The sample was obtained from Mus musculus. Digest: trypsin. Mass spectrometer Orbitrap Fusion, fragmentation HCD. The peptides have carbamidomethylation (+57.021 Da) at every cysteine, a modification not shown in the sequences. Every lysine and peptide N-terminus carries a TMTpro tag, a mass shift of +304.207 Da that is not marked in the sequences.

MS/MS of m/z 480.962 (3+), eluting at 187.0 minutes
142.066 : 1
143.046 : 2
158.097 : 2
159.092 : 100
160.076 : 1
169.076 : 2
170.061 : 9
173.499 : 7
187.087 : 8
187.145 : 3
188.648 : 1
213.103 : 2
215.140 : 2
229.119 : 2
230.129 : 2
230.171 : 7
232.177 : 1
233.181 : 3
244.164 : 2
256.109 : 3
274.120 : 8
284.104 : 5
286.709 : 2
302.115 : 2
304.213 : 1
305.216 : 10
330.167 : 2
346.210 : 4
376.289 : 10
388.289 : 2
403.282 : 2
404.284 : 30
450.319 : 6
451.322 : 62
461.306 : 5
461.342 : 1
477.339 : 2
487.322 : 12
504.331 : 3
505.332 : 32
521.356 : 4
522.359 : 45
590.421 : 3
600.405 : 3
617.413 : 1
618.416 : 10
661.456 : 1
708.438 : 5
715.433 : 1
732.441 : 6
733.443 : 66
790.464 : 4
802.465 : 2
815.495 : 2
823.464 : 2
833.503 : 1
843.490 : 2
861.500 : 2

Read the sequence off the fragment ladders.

The precursor m/z of 480.962 at charge 3+ translates to a neutral mass of 1439.864 Da.

Start at 19.018 (water plus a proton) and follow the y series from the C-terminus:
y1 451.322: +432.304 = K(+304.21)
y2 522.359: +71.037 = A
y3 708.438: +186.079 = W
y4 823.464: +115.026 = D
From the last y ion to the whole peptide (MH+): 617.41 = a stretch of undetermined residues

From a start of one proton (1.007), the b ions read from the N-terminal end:
b1 404.284: +403.277 = V with the terminal +304.21
b2 505.332: +101.048 = T
b3 618.416: +113.084 = L/I
b4 733.443: +115.027 = D
MH+ less water exceeds the last b ion by 689.42, corresponding to a stretch of undetermined residues

The matched peptide is VTLDWAK, calculated mass 1439.863 Da. Caveat: nothing in these steps tells L from I.

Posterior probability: 0.99
Labelled peaks: 159.09 (imm. W) | 733.44 (b4) | 451.32 (y1) | 522.36 (y2) | 505.33 (b2) | 404.28 (b1) | 487.32 (b2-18) | 305.22 (cleaved tag) | 618.42 (b3) | 376.29 (a1) | 274.12 (int(DW-28)) | 708.44 (y3) | 346.21 (y3-17(2+)) | 600.41 (b3-18) | 187.15 (int(TL-28)) | 590.42 (a3) | 229.12 (int(LD)) | 215.14 (int(TL)) | 330.17 (int(TLD)) | 302.12 (int(DW)) | 477.34 (a2) | 823.46 (y4) | 715.43 (b4-18)